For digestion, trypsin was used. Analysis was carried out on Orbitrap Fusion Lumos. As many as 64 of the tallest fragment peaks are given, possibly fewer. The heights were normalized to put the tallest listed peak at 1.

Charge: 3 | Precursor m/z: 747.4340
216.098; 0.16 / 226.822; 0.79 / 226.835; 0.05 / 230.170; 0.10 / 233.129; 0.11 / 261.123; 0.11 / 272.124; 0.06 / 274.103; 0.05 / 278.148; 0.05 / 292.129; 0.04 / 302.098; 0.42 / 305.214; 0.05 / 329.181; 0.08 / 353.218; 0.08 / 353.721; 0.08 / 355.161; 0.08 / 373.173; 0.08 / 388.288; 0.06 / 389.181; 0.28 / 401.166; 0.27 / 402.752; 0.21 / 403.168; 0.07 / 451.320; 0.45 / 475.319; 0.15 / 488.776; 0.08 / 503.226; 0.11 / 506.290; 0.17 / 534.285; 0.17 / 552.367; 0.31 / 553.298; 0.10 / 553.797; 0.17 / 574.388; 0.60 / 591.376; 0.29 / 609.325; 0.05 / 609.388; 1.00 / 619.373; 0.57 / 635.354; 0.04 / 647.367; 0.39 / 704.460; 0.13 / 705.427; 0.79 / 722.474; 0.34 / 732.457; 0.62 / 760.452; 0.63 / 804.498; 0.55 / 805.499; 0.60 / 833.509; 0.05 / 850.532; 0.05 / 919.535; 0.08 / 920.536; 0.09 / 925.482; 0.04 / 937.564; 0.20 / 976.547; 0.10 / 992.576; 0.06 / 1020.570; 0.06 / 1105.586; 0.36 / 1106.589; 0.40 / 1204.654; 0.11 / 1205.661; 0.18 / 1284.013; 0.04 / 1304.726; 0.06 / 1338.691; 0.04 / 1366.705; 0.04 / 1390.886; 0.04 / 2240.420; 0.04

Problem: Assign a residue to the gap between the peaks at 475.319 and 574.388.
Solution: Peak-to-peak difference 99.069; matches valine (V), residue mass 99.068.

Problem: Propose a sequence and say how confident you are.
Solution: (+304.21)-GLVMVN(+0.98)GEVVSQLGTK(+304.21)
Certainty: secure

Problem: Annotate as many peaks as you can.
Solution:
- 216.098: internal SQ
- 272.124: internal VN(+0.98)G
- 302.098: internal N(+0.98)GE
- 305.214: whole tag
- 329.181: internal SQL
- 401.166: internal VN(+0.98)GE
- 403.168: internal MVN(+0.98)G
- 451.320: y1
- 475.319: b2
- 552.367: y2
- 574.388: b3
- 591.376: y3-18
- 609.388: y3
- 704.460: y4-18
- 705.427: b4
- 722.474: y4
- 804.498: b5
- 833.509: y5-17
- 850.532: y5
- 920.536: y6-17
- 937.564: y6
- 976.547: b7
- 1105.586: b8
- 1106.589: b8 M+1
- 1204.654: b9
- 1304.726: y10-17

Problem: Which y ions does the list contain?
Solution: y1, y2, y3, y4, y5 and y6.